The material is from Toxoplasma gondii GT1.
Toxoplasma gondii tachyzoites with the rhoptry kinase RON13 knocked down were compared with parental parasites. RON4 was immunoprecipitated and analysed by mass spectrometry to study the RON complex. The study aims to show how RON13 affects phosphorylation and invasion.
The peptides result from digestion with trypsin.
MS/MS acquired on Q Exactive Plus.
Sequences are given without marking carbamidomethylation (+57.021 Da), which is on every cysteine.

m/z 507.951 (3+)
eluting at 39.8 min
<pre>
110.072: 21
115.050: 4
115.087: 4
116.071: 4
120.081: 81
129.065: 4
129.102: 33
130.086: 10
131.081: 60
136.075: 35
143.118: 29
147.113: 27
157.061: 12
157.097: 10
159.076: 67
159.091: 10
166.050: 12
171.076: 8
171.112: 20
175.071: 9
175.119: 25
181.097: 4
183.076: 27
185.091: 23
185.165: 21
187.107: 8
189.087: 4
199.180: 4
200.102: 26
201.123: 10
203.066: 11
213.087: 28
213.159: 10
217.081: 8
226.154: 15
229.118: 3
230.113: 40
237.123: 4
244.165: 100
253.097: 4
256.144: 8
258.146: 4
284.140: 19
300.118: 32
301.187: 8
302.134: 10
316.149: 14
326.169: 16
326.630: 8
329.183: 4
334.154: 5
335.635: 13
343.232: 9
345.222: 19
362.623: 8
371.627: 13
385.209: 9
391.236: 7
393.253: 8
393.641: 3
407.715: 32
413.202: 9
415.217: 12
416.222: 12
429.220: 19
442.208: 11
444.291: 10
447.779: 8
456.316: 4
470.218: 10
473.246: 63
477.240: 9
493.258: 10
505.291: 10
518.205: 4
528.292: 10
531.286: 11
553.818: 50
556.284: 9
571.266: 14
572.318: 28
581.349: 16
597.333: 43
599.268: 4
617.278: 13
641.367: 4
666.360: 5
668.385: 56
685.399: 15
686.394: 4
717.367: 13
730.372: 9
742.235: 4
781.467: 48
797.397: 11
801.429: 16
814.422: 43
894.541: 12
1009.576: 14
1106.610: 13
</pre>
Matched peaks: y1 175.119, y3 345.222, y4 444.291, y5 581.349, y6 668.385, y7 781.467, y7++ 391.236, y8 894.541, y8++ 447.779, y9 1009.576, y9++ 505.291, y10++ 553.818, y11++ 597.333, b2 159.076, b3 230.113, b4 329.183, a2 131.081, a4 301.187, internal-AVS 258.146, internal-SPD 300.118, internal-PDI 326.169, internal-SPDI 413.202, imm H 110.072
Peptide matches: {"SAAVSPDILSHVAVR": "99%"}
PTMs: none | Elemental formula: C66H112N20O21 | Intensity explained: 33% | Bonds covered: 12 of 14 | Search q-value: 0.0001 | Precursor neutral mass: 1520.831 Da